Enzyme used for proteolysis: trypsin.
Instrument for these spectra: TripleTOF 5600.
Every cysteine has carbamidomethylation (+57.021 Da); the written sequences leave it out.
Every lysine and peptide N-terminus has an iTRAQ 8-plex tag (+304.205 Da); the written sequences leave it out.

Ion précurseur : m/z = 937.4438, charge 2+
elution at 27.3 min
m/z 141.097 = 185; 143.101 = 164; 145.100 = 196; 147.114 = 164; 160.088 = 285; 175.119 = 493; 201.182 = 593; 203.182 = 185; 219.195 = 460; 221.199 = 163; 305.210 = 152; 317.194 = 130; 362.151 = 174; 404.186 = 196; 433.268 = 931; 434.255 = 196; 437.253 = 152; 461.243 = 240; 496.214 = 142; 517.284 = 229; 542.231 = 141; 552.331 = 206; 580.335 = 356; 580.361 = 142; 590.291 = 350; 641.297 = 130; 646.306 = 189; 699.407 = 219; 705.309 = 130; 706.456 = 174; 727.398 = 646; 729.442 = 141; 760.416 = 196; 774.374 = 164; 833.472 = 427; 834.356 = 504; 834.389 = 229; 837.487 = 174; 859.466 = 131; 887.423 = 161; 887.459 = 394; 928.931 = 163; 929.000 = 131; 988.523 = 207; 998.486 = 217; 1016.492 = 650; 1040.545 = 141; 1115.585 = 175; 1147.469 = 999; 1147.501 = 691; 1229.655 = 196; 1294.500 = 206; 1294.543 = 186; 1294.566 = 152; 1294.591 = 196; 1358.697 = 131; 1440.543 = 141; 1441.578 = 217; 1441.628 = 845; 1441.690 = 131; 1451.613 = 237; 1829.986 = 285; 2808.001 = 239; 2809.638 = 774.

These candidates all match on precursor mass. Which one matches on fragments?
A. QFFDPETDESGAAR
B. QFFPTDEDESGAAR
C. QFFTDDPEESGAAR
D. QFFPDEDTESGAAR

B, which is QFFPTDEDESGAAR. Count the b and y ions that match: 11 for A, 13 for B, 10 for C and 10 for D.

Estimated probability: 99%
Annotated peaks:
| m/z | ion |
|---|---|
| 175.119 | y1 |
| 317.194 | y3 |
| 461.243 | y5 |
| 590.291 | y6 |
| 705.309 | y7 |
| 834.356 | y8 |
| 1147.501 | y11 |
| 1294.566 | y12 |
| 1441.628 | y13 |
| 433.268 | b1 |
| 580.335 | b2 |
| 727.398 | b3 |
| 1040.545 | b6 |
| 699.407 | a3 |
| 928.931 | parent-NH3²⁺ |